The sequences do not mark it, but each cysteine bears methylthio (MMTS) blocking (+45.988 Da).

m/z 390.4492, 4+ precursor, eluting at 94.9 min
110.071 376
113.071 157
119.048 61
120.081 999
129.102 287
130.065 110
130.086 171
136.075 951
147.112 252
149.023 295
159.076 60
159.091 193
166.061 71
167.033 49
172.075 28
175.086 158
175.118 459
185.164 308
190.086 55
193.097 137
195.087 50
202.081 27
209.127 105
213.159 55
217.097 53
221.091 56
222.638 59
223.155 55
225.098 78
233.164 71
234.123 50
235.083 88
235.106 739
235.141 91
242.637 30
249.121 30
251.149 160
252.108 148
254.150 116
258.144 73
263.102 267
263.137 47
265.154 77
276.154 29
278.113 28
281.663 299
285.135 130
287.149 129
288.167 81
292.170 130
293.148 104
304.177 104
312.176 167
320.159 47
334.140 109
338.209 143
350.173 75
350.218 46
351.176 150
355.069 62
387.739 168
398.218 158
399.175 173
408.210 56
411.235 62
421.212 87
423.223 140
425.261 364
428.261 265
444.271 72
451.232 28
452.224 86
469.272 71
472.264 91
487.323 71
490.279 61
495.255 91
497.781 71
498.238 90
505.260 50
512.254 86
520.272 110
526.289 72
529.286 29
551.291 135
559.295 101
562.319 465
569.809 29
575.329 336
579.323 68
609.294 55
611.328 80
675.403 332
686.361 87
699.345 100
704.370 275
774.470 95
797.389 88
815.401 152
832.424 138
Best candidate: DFASSGGYVLHLHR - very high, 99%
Modifications: none; Monoisotopic mass: 1557.7688 Da; Source protein: Pentafunctional AROM polypeptide (ARO1, P08566); Location: 984-997; Observed mass: 1557.768 Da; Residues whose order the peaks leave open: D1-F2
Peak annotations: 110.071 is Imm-H, 120.081 is Imm-F, 136.075 is Imm-Y, 159.076 is internal AS, 175.118 is y1+, 185.164 is internal VL-CO, 193.097 is internal GY-CO, 202.081 is internal SGG, 213.159 is internal VL, 221.091 is internal GY, 223.155 is internal LH-CO, 235.106 is a2+, 251.149 is internal LH, 263.102 is b2+, 263.137 is internal YV, 278.113 is internal GGY, 281.663 is y4++, 312.176 is y2+, 320.159 is internal GYV, 334.140 is b3+, 338.209 is y5++, 350.218 is internal VLH, 387.739 is y6++, 425.261 is y3+, 469.272 is y7++, 497.781 is y8++, 526.289 is y9++, 562.319 is y4+, 569.809 is y10++, 675.403 is y5+, 774.470 is y6+

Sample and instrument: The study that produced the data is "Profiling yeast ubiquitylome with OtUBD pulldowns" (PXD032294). Taxon: Saccharomyces cerevisiae. Sample details: material: whole cell lysate, affinity pulldown eluate; medium: YPD; time: mid-exponential phase. Proteolysis: trypsin. Mass spectrometer: Q Exactive.